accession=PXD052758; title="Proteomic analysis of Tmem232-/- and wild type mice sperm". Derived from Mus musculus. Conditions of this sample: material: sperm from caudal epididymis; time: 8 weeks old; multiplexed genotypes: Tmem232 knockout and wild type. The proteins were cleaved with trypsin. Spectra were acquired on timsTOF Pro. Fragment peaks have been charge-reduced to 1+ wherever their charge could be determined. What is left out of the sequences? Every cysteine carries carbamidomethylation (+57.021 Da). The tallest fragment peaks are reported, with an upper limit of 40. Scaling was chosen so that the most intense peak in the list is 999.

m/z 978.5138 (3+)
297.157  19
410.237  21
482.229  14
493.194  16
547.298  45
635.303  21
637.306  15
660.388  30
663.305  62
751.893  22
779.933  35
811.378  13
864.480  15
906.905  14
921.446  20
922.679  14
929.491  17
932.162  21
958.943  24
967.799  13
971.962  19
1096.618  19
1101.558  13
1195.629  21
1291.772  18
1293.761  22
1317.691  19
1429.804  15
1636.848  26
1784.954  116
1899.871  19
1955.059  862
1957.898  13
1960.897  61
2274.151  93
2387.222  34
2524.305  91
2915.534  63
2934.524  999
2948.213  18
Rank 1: PAQLHIGFQALHQFCALHNQPPRPR
Posterior probability: 60%
Neutral mass: 2932.520 Da
Fragment matches:
| m/z | ion |
|---|---|
| 297.16 | b3 |
| 410.24 | b4 |
| 547.30 | b5 |
| 660.39 | b6 |
| 864.48 | b8 |
| 2274.15 | y19 |
| 2387.22 | y20 |
| 2524.31 | y21 |